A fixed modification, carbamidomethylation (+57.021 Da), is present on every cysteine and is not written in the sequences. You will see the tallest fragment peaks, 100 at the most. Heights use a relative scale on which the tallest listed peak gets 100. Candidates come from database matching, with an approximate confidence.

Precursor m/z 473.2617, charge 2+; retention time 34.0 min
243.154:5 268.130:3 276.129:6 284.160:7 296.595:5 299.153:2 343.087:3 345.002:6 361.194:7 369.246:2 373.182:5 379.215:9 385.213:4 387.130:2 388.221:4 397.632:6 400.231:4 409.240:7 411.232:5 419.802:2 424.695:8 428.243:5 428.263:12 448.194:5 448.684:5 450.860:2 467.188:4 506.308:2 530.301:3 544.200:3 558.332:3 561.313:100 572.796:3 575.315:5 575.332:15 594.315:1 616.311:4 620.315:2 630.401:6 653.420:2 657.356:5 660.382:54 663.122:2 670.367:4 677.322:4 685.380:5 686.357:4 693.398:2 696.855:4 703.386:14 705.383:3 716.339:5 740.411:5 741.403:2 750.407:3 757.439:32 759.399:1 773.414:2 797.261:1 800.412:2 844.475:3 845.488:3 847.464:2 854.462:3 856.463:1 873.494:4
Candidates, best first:
1) TSPVSLWR (prob. 99%)
Calculated monoisotopic mass: 944.5080 Da
Precursor error: +0.9 ppm
Intensity explained: 49%
Bond coverage: 5 of 7
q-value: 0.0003
Protein's organism: Caulobacter vibrioides
Precursor neutral mass: 944.509 Da
Stretches of unproven order: S5-L6, W7-R8
Ion assignments:
- y2, 361.19
- y4, 561.31
- y5, 660.38
- y6, 757.44
- y6^2, 379.22
- y7, 844.48
- b4, 385.21
- y6-17, 740.41
- b3-18, 268.13
- internal SPV, 284.16

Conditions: The sample was taken from Caulobacter vibrioides NA1000. Sample conditions: strain: NA1000; medium: PYE. Digestion enzyme: trypsin. The measurements were made on timsTOF Pro.